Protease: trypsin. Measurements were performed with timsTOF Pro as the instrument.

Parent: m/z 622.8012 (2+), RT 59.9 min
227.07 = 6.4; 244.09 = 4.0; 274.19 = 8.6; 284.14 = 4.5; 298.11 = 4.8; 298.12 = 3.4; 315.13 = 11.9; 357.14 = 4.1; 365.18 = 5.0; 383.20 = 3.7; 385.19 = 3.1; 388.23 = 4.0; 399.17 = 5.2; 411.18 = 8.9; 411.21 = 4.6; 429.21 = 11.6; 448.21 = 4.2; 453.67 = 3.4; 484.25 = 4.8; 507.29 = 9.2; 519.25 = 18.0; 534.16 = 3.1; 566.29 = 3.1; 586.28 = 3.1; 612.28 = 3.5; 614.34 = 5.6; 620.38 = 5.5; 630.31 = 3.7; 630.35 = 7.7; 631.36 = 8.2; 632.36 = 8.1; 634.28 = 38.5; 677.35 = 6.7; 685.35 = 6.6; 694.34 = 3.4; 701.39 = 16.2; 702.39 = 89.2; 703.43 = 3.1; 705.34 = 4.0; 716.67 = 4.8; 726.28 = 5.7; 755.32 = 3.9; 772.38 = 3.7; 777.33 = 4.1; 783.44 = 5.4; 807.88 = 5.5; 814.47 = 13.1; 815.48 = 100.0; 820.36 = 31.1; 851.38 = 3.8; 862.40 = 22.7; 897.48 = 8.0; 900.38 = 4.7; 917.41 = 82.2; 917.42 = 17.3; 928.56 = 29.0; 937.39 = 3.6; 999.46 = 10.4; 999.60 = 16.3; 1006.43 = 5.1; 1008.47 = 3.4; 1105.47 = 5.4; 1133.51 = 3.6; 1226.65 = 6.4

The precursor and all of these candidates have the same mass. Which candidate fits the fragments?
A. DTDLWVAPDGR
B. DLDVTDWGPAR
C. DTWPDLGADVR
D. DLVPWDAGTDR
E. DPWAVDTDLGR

Option D: DLVPWDAGTDR. Totals of matched b and y ions: 0 for A, 1 for B, 2 for C, 5 for D and 2 for E.

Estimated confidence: 99%
Matched peaks: 917.41 y8+; 634.28 y6+; 820.36 y7+; 519.25 y5+; 999.46 y9-NH3+; 900.38 y8-NH3+; 448.21 y4+
Probably co-isolated: ENALIAEINVR, 2+, precursor 621.34. Ions: 244.09 b2+; 274.19 y2+; 388.23 y3+; 630.35 y5+; 701.39 y6+; 814.47 y7+